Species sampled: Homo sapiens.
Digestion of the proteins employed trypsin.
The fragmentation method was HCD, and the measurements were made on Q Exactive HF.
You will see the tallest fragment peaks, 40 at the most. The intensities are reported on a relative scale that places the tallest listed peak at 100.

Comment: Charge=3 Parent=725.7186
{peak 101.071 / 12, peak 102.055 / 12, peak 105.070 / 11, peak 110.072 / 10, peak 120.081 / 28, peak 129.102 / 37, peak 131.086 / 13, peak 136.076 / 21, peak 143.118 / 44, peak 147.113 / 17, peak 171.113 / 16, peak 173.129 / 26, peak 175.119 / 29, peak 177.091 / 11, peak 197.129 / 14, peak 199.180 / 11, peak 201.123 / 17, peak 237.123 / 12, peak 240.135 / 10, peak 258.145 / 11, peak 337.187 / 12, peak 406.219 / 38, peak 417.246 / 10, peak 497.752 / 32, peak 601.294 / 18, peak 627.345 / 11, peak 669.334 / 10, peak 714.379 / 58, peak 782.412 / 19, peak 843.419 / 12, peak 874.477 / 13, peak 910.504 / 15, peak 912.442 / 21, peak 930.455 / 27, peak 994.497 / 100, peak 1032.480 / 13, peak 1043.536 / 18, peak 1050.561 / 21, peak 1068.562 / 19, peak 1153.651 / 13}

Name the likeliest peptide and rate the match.
SRLEDIPVASLPDLHDIER
Estimated probability: 0.99

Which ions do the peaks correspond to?
m/z 102.055: immonium E
m/z 110.072: immonium H
m/z 143.118: int. VA-CO
m/z 171.113: int. VA
m/z 173.129: int. SL-CO
m/z 175.119: y1
m/z 197.129: int. PV
m/z 201.123: int. SL
m/z 240.135: int. VAS-H2O
m/z 258.145: int. VAS
m/z 406.219: b7 2+
m/z 417.246: y3
m/z 497.752: y8 2+
m/z 601.294: b5
m/z 669.334: y5
m/z 714.379: b6
m/z 782.412: y6
m/z 910.504: b8
m/z 994.497: y8
m/z 1050.561: b10-H2O
m/z 1068.562: b10